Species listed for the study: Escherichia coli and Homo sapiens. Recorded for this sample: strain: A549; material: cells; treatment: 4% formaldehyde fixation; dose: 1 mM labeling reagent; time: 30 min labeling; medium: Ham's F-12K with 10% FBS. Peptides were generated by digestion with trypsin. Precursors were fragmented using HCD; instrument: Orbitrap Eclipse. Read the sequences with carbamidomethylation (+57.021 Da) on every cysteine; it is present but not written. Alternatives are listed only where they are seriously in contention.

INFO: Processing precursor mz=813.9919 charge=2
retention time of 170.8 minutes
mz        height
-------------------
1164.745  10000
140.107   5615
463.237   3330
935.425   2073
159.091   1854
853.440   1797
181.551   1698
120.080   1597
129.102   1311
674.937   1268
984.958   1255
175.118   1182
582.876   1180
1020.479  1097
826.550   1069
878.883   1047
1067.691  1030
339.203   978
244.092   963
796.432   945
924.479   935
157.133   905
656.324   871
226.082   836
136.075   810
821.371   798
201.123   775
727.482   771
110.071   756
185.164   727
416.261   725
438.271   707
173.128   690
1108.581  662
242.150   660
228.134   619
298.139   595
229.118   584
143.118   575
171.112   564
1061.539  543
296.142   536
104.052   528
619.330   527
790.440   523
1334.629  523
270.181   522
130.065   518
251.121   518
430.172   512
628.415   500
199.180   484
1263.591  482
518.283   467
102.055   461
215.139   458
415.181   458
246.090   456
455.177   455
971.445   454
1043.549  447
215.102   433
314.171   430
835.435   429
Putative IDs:
1. FMK(prop)PGK(prop)VVLVLAGR [good]
Chemical formula: C77H131N19O17S; Monoisotopic mass: 1625.9691 Da; Precursor error: +0.1 ppm; Share of listed intensity explained: 39%; Protein: Large ribosomal subunit protein eL27 (RPL27, P61353); Position in protein: 4-17; Precursor neutral mass: 1625.969 Da; Order not shown by the fragments: F1-M2, G5-K6, L9-V10, L11-G13
Identified fragments: y11 1164.745, b3 463.237, F immonium 120.080, y12++ 674.937, y1 175.118, y11++ 582.876, y8 826.550, y10 1067.691, internal K(prop)PG 339.203, y7 727.482, y4 416.261, internal PGK(prop)V 438.271, internal LAG 242.150, M immonium 104.052, a2 251.121, y6 628.415